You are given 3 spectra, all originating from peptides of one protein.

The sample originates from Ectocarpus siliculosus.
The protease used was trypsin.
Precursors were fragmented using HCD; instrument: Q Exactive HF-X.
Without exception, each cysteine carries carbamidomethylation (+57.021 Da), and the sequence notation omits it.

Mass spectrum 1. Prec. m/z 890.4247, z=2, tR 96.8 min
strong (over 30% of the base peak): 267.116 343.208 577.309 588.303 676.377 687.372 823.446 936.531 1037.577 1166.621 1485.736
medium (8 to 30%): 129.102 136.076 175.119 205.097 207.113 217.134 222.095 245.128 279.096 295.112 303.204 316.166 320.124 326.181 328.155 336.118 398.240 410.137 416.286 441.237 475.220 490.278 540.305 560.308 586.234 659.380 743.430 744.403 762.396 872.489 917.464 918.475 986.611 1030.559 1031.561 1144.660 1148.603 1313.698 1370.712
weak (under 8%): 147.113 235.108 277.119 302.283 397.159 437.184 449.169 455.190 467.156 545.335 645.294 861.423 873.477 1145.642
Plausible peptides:
* MYDGFETLFVSFPAR (confidence 99%)
Fragment ions:
- Y immonium, 136.076
- y1+, 175.119
- GF internal, 205.097
- SF-CO internal, 207.113
- FP-CO internal, 217.134
- SF internal, 235.108
- FP internal, 245.128
- a2+, 267.116
- FE internal, 277.119
- YD internal, 279.096
- b2+, 295.112
- FPA internal, 316.166
- DGF internal, 320.124
- y3-NH3+, 326.181
- YDG internal, 336.118
- y3+, 343.208
- b3+, 410.137
- DGFE internal, 449.169
- b4+, 467.156
- y4+, 490.278
- y5+, 577.309
- y6+, 676.377
- y7+, 823.446
- y8+, 936.531
- y9+, 1037.577
- y10-H2O+, 1148.603
- y10+, 1166.621
- y11+, 1313.698
- y12+, 1370.712
- y13+, 1485.736

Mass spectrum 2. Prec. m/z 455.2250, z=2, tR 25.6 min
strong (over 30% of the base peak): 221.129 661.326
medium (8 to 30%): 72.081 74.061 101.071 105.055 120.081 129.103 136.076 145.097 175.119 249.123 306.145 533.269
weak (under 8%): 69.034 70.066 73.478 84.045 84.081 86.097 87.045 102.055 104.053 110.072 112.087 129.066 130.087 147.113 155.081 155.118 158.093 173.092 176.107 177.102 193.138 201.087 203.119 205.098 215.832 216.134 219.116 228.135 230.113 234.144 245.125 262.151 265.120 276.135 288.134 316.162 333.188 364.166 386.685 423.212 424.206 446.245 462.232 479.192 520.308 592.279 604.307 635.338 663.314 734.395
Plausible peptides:
* TFGAAEASR (confidence 99%)
Fragment ions:
- a1+, 74.061
- E-H2O immonium, 84.045
- GA-CO internal, 101.071
- E immonium, 102.055
- R-NH3 immonium, 112.087
- F immonium, 120.081
- GA internal, 129.066
- y1-NH3+, 158.093
- AE-CO internal, 173.092
- y1+, 175.119
- FG-CO internal, 177.102
- AE internal, 201.087
- FG internal, 205.098
- a2+, 221.129
- y2-NH3+, 245.125
- b2+, 249.123
- y2+, 262.151
- FGA internal, 276.135
- b3-H2O+, 288.134
- b3+, 306.145
- y3-NH3+, 316.162
- y3+, 333.188
- y4+, 462.232
- y5+, 533.269
- y6+, 604.307
- y7+, 661.326
Another precursor seems to contribute: M[+15.9949]VAIDGCK, charge 2, m/z 455.21; its peaks: y1+ 147.113, y3+ 364.166, y4+ 479.192, y5+ 592.279, y6+ 663.314

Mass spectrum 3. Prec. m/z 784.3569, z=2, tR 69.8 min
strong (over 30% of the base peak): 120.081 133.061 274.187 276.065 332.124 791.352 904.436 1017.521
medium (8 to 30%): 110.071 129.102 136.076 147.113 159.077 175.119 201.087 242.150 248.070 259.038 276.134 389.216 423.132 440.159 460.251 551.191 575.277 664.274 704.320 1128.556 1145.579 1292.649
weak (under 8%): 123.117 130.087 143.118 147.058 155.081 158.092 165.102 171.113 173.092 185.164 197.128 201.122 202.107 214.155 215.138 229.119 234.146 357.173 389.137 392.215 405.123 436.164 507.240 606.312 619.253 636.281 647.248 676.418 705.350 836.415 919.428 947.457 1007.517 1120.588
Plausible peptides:
* DCFQLISEDADVR (confidence 99%)
Fragment ions:
- F immonium, 120.081
- y1-NH3+, 158.092
- y1+, 175.119
- IS internal, 201.122
- QL-CO internal, 214.155
- QL internal, 242.150
- a2+, 248.070
- y2+, 274.187
- b2+, 276.065
- FQ internal, 276.134
- y3+, 389.216
- b3-H2O+, 405.123
- b3+, 423.132
- CFQ internal, 436.164
- y4+, 460.251
- b4+, 551.191
- y5+, 575.277
- a5+, 636.281
- b5-NH3+, 647.248
- b5+, 664.274
- y6+, 704.320
- y7+, 791.352
- y8+, 904.436
- y9+, 1017.521
- y10-NH3+, 1128.556
- y10+, 1145.579
- y11+, 1292.649

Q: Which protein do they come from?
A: Peroxisomal enoyl-coenzyme A hydratase (Esi_0000_0579, D8LBQ0).

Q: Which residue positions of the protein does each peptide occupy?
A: MYDGFETLFVSFPAR (1-15), DCFQLISEDADVR (41-53), TFGAAEASR (182-190).

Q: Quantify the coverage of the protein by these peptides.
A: Sequence coverage: 37/333 residues, 11%.